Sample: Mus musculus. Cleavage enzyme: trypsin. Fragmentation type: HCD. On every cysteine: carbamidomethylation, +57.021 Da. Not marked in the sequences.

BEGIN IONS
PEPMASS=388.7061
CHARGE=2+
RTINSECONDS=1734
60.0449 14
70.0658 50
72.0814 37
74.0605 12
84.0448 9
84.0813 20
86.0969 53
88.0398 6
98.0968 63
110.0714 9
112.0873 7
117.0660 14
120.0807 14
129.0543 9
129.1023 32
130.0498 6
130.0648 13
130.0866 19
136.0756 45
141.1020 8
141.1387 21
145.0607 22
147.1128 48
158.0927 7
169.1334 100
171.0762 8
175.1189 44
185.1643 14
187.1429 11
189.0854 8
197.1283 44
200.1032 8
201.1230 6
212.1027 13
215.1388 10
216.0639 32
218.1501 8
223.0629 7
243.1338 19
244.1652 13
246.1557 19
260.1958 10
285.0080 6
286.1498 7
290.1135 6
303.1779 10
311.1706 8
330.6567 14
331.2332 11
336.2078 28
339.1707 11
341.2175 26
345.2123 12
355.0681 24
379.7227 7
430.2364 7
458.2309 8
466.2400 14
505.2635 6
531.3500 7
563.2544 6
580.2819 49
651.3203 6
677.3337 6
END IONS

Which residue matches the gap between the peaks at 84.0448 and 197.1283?
The peaks are 113.0835 apart, matching leucine or isoleucine (L/I) with residue mass 113.0841.

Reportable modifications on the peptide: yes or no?
Yes. Mods: an acetaldehyde adduct on the N-terminus.

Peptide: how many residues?
A total of 8 residues.

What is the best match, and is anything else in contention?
{"[+26.0157]-GLGGFGSR": 0.85, "something else": 0.15}

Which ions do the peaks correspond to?
- 60.04: Imm-S
- 84.04: b1
- 86.10: Imm-L/I
- 112.09: Imm-R-NH3
- 120.08: Imm-F
- 158.09: y1-NH3
- 169.13: a2
- 175.12: y1
- 197.13: b2
- 311.17: b4
- 466.24: y4
- 563.25: y6-NH3
- 580.28: y6

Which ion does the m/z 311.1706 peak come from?
You are looking at b4 at m/z 311.1706, which corresponds to the first 4 residues (GLGG), charge 1+.